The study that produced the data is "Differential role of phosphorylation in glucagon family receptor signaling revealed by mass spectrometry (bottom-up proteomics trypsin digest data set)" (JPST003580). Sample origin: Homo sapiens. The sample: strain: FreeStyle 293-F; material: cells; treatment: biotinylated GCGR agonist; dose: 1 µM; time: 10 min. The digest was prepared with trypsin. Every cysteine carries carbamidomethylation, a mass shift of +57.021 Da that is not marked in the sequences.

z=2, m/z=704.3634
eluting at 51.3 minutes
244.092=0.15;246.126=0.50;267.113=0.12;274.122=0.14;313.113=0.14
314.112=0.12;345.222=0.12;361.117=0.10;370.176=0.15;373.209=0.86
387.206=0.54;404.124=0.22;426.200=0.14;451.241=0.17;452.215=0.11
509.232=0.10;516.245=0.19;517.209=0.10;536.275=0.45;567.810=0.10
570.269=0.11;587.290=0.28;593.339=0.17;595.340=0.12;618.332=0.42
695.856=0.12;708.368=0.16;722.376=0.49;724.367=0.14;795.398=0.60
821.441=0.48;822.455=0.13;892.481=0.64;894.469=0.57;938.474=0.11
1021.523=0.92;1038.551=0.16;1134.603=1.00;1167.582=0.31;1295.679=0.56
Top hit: CLLEAVSVYPEK
P(correct): 99%
Close rivals: none
Elemental formula: C63H102N14O20S
Calculated mass: 1406.7116 Da
Matched intensity: 56%
Source protein: Proteasome adapter and scaffold protein ECM29 (ECPAS, Q5VYK3)
Position in protein: 675-686
Observed mass: 1406.712 Da
Cleavage: one end was not made by the enzyme
Ion assignments: y10+ 1134.603, y9+ 1021.523, y3+ 373.209, y8+ 892.481, b3+ 387.206, a2+ 246.126, y6+ 722.376, y7+ 821.441, y4+ 536.275, b5+ 587.290, b4+ 516.245, b2+ 274.122, p-NH3++ 695.856, y10++ 567.810